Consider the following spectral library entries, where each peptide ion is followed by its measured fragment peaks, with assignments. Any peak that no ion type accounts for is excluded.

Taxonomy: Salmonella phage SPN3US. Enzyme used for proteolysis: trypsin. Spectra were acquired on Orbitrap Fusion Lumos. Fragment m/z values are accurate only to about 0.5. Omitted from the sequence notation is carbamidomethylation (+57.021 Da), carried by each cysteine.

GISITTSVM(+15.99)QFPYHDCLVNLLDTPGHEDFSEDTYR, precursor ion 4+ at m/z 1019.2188
136.07   12 "Y immonium"
143.09   100 "a2"
171.10   41 "b2"
175.08   30 "y1"
258.11   61 "b3"
343.23   15 "a4"
353.21   27 "b4-H2O"
371.24   20 "b4"
439.22   44 "y3"
440.23   16 "y3 isotope"
472.26   17 "b5"
536.26   15 "y4-H2O"
554.32   19 "y4"
660.31   11 "b7"
683.30   11 "y5"
726.98   90 "y12++"
777.46   67 "y13++"
891.41   14 "y15++"
917.35   17 "y7"
1032.38   14 "y8"
1033.37   11 "y8 isotope"
1161.34   20 "y9"
Confidence: 99%

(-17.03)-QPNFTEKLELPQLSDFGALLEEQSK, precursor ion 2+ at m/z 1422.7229
129.14   28 "y1-H2O"
234.08   67 "y2"
323.14   70 "b3"
362.18   21 "y3"
470.21   63 "b4"
491.22   71 "y4"
553.19   100 "b5-H2O"
571.20   77 "b5"
572.20   24 "b5 isotope"
620.23   55 "y5"
621.23   28 "y5 isotope"
682.24   51 "b6-H2O"
733.34   39 "y6"
811.41   22 "b7-NH3"
828.37   20 "b7"
829.26   13 "b7 isotope"
846.41   38 "y7"
847.36   17 "y7 isotope"
917.44   24 "y8"
923.38   34 "b8-H2O"
941.32   45 "b8"
974.52   23 "y9"
1070.43   58 "b9"
1121.43   19 "y10"
1183.47   29 "b10"
Confidence: 99%

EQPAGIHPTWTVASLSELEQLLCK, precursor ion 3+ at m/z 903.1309
110.08   13 "H immonium"
129.09   70 "y1-H2O"
147.03   54 "y1"
159.01   20 "W immonium"
240.08   81 "b2-H2O"
258.14   74 "b2"
307.10   100 "y2"
420.20   62 "y3"
421.17   10 "y3 isotope"
533.27   42 "y4"
609.99   16 "b11++"
643.32   15 "y5-H2O"
644.28   17 "y5-NH3"
659.36   11 "b12++"
661.32   30 "y5"
715.29   11 "b7-H2O"
729.46   16 "b14-H2O++"
733.30   14 "b7"
738.34   10 "b14++"
790.35   45 "y6"
791.31   19 "y6 isotope"
1032.42   27 "y8"
1033.47   16 "y8 isotope"
1119.45   54 "y9"
1120.46   38 "y9 isotope"
1200.49   25 "b11-H2O"
1319.50   13 "y11"
Confidence: 98%